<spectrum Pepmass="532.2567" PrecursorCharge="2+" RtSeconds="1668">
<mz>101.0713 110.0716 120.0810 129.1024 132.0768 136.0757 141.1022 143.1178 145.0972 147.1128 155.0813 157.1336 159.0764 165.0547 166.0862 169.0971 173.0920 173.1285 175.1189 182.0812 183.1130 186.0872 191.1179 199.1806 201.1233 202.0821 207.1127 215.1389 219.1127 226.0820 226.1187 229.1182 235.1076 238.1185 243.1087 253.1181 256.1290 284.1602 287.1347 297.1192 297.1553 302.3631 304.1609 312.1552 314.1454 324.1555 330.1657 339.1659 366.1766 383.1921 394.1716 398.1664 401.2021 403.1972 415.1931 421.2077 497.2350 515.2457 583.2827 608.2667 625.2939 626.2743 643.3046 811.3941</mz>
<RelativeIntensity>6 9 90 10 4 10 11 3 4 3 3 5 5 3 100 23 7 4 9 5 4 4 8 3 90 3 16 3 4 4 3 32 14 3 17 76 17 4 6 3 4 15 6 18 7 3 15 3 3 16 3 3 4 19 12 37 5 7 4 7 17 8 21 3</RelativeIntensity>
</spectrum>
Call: DLTANQPASF (prob. 50%); DITANQPASF (prob. 50%)
Precursor neutral mass: 1062.499 Da
What each peak is (best match):
  166.0862 y1
  201.1233 a2
  120.0810 imm. F
  253.1181 y2
  421.2077 y4
  229.1182 b2
  169.0971 PA internal
  643.3046 b6
  403.1972 y4-18
  312.1552 b3-18
  256.1290 PAS internal
  625.2939 b6-18
  243.1087 NQ internal
  383.1921 b4-18
  330.1657 b3
  235.1076 y2-18
  415.1931 TANQ internal
  141.1022 PA-28 internal
  626.2743 b6-17
  515.2457 b5
  173.0920 TA internal
  314.1454 ANQ internal
  101.0713 imm. Q
  287.1347 TAN internal
  497.2350 b5-18
  159.0764 AS internal
  297.1553 QPA internal
  401.2021 b4
  186.0872 AN internal
  145.0972 TA-28 internal
  155.0813 TA-18 internal
  215.1389 LT internal
  811.3941 b8
  226.1187 QP internal
  324.1555 y3
  238.1185 PAS-18 internal

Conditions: The specimen is from Legionella pneumophila. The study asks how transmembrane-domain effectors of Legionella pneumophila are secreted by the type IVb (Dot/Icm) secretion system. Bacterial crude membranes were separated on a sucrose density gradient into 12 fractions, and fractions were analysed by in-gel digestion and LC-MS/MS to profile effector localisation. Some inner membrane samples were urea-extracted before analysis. Cleavage enzyme: trypsin. Instrument: Q Exactive, HCD.